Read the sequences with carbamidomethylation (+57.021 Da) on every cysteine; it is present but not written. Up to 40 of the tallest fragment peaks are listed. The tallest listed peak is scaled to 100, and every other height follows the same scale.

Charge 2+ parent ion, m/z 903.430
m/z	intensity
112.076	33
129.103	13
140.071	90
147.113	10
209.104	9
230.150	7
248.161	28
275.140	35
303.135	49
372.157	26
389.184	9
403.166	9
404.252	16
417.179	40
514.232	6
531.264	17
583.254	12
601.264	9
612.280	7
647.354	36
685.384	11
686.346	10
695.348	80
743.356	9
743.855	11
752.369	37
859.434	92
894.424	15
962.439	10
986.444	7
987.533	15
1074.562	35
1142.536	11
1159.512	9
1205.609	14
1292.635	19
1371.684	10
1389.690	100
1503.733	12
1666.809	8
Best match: (ac)-PYNPSMSKPDGWGVTK
P(correct): 90%
Modifications: acetylation on the N-terminus
Calculated monoisotopic mass: 1804.8454 Da
Bonds covered: 12 of 15
Source protein: Betaine--homocysteine S-methyltransferase 1 (BHMT, Q93088)
Position in protein: 362-377
Observed mass: 1804.845 Da
Assigned peaks:
112.076	33	a1
129.103	13	y1-H2O
140.071	90	b1
147.113	10	y1
209.104	9	?
230.150	7	y2-H2O
248.161	28	y2
275.140	35	a2
303.135	49	b2
372.157	26	?
389.184	9	a3
403.166	9	internal-PSMS
404.252	16	y4
417.179	40	b3
514.232	6	b4
531.264	17	internal-PSMSK
583.254	12	b5-H2O
601.264	9	b5
612.280	7	internal-PDGWGV
647.354	36	y6
685.384	11	?
686.346	10	y13-H2O(2+)
695.348	80	y13(2+)
743.356	9	?
743.855	11	y14-NH3(2+)
752.369	37	y14(2+)
859.434	92	y8
894.424	15	precursor-H2O(2+)
962.439	10	?
986.444	7	?
987.533	15	y9
1074.562	35	y10
1142.536	11	?
1159.512	9	b10
1205.609	14	y11
1292.635	19	y12
1371.684	10	y13-H2O
1389.690	100	y13
1503.733	12	y14
1666.809	8	y15

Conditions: The specimen is from Homo sapiens. For digestion, trypsin was used. Ions fragmented via HCD.